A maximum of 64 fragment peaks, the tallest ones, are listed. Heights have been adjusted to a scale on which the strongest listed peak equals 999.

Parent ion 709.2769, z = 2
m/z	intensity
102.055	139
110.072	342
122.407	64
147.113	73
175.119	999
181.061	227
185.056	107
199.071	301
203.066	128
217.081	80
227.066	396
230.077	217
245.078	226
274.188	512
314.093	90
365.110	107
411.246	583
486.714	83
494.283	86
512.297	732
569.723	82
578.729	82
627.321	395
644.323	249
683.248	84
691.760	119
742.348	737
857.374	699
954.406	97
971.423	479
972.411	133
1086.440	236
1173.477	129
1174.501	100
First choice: EDSDNDDDTHVR (0.99)
Mass error: +0.2 ppm
Explained intensity: 80%
Species: Homo sapiens
Observed mass: 1416.539 Da
Ions assigned:
mz,ion
175.12,y1
742.35,y6
512.30,y4
857.37,y7
411.25,y3
274.19,y2
971.42,y8
227.07,b2-H2O
627.32,y5
110.07,Imm-H
1086.44,y9
245.08,b2
230.08,int(DN)
102.06,a1
1173.48,y10
203.07,int(DS)
185.06,int(DS-H2O)
494.28,y4-H2O
578.73,y10-NH3^2
217.08,a2

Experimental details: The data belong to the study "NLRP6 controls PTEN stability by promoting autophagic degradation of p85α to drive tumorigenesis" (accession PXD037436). The specimen is from Homo sapiens. Sample conditions: treatment: Flag-p85α plasmid transfection; extract: anti-Flag immunoprecipitation, SDS-PAGE in-gel digest. The digestion used trypsin. Peptides were fragmented with HCD and the spectra were recorded on Q Exactive.